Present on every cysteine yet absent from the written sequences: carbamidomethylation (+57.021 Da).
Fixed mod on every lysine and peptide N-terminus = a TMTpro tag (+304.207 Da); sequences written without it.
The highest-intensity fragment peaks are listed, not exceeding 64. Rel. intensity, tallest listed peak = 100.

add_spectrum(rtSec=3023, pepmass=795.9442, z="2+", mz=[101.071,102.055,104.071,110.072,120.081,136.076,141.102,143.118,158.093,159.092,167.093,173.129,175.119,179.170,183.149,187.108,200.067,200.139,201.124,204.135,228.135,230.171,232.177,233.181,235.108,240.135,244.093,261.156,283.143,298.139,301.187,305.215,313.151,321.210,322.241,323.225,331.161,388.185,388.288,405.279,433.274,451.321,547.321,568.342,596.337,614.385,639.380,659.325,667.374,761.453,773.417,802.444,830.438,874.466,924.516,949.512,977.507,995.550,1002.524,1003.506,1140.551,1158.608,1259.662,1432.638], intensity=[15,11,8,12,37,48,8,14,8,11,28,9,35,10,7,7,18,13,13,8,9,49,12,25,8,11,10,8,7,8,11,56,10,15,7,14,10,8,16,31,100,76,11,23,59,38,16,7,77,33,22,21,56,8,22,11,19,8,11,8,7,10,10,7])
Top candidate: QYAYFYK
Posterior probability: 99%
Alternative assignments: nothing close
PTMs: only the fixed ones
Elemental formula: C66[13C]14H113N11[15N]4O18
Calculated mass: 1589.8739 Da
Backbone bonds with an ion: 6 of 6
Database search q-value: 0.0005
Protein match: Actin-histidine N-methyltransferase (SETD3, Q86TU7)
Location: 216-222
Stretches of unproven order: none
Ion assignments: imm. Q (101.071), imm. F (120.081), imm. Y (136.076), int. YA (235.108), tag ion (305.215), a1 (405.279), b1 (433.274), y1 (451.321), a2 (568.342), b2 (596.337), y2 (614.385), a3 (639.380), b3 (667.374), y3 (761.453), a4 (802.444), b4 (830.438), y4 (924.516), a5 (949.512), b5 (977.507), y5 (995.550), y6 (1158.608)

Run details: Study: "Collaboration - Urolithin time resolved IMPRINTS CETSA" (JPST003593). The origin of the sample is Homo sapiens. Experimental condition: strain: HEK293; material: cells; fraction: 18. The enzyme used for digestion was trypsin. Instrument and fragmentation method: Q Exactive, HCD.